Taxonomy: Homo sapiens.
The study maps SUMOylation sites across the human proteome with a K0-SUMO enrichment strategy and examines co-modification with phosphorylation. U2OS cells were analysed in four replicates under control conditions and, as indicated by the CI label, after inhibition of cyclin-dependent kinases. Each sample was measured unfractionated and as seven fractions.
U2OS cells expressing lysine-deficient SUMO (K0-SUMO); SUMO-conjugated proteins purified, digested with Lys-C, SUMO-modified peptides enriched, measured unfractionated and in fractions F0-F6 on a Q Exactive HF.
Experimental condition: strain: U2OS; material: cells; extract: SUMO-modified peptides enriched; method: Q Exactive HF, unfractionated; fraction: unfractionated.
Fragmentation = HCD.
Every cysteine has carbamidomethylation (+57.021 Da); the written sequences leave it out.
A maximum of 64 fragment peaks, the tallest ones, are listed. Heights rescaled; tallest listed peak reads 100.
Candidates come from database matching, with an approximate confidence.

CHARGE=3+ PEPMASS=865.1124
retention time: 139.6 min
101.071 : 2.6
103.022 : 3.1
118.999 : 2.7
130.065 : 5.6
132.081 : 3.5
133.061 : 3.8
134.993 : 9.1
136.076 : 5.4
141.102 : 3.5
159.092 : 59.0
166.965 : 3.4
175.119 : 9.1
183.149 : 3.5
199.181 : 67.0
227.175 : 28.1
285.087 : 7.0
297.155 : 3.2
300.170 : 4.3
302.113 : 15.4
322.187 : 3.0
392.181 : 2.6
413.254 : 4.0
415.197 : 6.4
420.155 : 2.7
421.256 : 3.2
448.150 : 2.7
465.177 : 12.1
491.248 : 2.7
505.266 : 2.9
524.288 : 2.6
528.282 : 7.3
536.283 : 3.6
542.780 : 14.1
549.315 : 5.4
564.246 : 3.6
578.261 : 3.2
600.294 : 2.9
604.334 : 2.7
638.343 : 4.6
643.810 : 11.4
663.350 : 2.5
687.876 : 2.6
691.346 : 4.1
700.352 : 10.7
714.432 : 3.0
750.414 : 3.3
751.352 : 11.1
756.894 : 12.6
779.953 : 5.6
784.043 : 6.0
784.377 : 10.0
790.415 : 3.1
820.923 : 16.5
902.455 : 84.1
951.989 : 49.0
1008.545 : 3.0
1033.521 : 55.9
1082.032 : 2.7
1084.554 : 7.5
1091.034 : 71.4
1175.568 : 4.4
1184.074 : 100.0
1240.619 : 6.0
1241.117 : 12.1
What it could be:
#1 LLWDYVYQLLSDSRYENFIR (confidence 99%)
Modifications: none
Precursor error: +5.4 ppm
Matched intensity: 85%
Measured neutral mass: 2592.315 Da
Interpreted peaks: 175.119 is y1 +R; 549.315 is y4 +NFI; 1084.554 is y8; 542.780 is y8^2; 600.294 is y9^2 +D; 643.810 is y10^2 +S; 700.352 is y11^2 +L; 756.894 is y12^2 +L; 820.923 is y13^2 +Q; 902.455 is y14^2 +Y; 951.989 is y15^2 +V; 1033.521 is y16^2 +Y; 1091.034 is y17^2 +D; 1184.074 is y18^2 +W; 1240.619 is y19^2 +L; 227.175 is b2 +LL; 413.254 is b3 +W; 528.282 is b4 +D; 691.346 is b5 +Y; 790.415 is b6 +V; 1082.032 is y17-H2O^2; 1175.568 is y18-NH3^2; 199.181 is a2; 663.350 is a5; 300.170 is LW internal; 302.113 is WD internal; 415.197 is LWD internal; 465.177 is WDY internal; 564.246 is WDYV internal; 578.261 is LWDY internal; 101.071 is immonium Q; 136.076 is immonium Y; 159.092 is immonium W; 1241.117 is y19^2 13C